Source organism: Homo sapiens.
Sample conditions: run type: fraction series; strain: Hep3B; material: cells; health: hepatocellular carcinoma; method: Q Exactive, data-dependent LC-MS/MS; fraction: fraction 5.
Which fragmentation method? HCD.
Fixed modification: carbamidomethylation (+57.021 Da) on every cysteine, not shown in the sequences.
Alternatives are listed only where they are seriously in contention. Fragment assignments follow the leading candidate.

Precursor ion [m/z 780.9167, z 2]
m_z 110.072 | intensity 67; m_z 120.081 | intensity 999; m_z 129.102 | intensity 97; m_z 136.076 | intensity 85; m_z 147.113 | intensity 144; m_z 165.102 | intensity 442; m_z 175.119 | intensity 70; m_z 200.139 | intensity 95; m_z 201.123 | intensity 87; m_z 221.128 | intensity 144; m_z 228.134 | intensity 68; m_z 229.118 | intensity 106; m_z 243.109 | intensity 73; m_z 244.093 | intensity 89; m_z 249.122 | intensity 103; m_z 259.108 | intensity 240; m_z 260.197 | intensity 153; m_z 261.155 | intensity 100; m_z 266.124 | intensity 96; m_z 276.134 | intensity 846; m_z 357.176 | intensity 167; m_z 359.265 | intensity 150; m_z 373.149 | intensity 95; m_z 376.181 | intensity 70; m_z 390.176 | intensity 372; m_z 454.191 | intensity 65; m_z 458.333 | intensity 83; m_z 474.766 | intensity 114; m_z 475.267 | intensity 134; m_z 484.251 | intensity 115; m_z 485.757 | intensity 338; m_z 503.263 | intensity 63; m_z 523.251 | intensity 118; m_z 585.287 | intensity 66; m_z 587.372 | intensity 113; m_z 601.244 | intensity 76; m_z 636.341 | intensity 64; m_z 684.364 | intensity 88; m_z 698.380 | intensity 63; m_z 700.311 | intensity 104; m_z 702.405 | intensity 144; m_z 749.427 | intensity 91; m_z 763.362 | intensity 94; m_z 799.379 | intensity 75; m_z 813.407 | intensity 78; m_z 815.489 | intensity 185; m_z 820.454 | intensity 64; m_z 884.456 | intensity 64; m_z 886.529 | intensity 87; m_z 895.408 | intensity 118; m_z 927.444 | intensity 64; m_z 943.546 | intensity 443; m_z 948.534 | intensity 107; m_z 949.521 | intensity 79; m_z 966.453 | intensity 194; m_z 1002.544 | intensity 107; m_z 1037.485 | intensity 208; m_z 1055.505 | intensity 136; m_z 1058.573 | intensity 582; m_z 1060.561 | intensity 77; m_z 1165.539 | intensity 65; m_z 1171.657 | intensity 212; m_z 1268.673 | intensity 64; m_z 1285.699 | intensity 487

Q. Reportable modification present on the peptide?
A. The answer is yes: deamidation on N5.

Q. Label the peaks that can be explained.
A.
immonium F: 120.081
y1-H2O: 129.102
y1: 147.113
int. NL-CO: 200.139
int. LN(deam)-CO: 201.123
int. NL: 228.134
int. LN(deam): 229.118
int. QN: 243.109
int. N(deam)GA: 244.093
b2-NH3: 259.108
y2: 260.197
b2: 276.134
int. LN(deam)GA: 357.176
y3: 359.265
b3-NH3: 373.149
b3: 390.176
y4: 458.333
a4: 475.267
b4: 503.263
y5: 587.372
y13-H2O(2+): 698.380
y6: 702.405
y7: 815.489
y8: 886.529
y9: 943.546
y10: 1058.573
y11: 1171.657
y12-NH3: 1268.673
y12: 1285.699

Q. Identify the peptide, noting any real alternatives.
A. FQNLN(deam)GALDEVVLK, probability 0.99

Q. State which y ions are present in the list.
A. y1, y2, y3, y4, y5, y6, y7, y8, y9, y10, y11 and y12.

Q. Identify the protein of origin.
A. Multifunctional procollagen lysine hydroxylase and glycosyltransferase LH3 (PLOD3, O60568), residues 219 to 232.

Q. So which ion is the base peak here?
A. What appears at m/z 120.081 is immonium F, namely the immonium ion of phenylalanine.